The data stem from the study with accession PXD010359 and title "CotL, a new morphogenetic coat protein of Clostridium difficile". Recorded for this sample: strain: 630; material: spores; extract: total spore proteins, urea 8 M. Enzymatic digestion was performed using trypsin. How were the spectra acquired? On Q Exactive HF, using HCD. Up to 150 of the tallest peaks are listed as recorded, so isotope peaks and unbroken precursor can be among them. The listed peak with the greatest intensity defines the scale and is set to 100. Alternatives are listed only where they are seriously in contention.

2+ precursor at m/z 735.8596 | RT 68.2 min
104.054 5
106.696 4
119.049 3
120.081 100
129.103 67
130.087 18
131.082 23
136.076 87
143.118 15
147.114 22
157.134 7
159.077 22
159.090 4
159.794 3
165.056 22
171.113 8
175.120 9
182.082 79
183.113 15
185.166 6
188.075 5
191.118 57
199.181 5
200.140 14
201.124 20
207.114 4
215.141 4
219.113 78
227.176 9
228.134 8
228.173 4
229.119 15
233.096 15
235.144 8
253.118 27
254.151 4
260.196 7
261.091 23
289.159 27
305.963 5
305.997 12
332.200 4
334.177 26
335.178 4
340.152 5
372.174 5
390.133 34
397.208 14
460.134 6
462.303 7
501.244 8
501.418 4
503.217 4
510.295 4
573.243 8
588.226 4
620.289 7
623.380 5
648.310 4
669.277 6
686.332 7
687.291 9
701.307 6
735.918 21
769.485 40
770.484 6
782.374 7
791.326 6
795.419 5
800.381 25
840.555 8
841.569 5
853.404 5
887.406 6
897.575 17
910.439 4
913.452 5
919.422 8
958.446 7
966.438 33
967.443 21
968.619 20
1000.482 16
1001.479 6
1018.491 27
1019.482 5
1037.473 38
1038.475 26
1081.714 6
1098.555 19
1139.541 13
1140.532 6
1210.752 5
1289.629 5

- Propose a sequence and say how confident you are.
  FALNDDDKVISAY
Confidence in the match: 99%

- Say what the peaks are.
  immonium F at 120.081; immonium Y at 136.076; y1 at 182.082; a2 at 191.118; b2 at 219.113; y2 at 253.118; b3 at 332.200; y3 at 340.152; int(NDDD) at 460.134; b9-17^2+ at 501.244; b7 at 791.326; y7 at 795.419; y8 at 910.439; b8 at 919.422; b9-18 at 1000.482; b9-18 M+1 at 1001.479; b9 at 1018.491; y10 at 1139.541; b12 at 1289.629

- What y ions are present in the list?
  y1, y2, y3, y7, y8 and y10.

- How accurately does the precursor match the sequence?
  The calculated m/z equals 735.8592; accordingly, the error equals +0.6 ppm.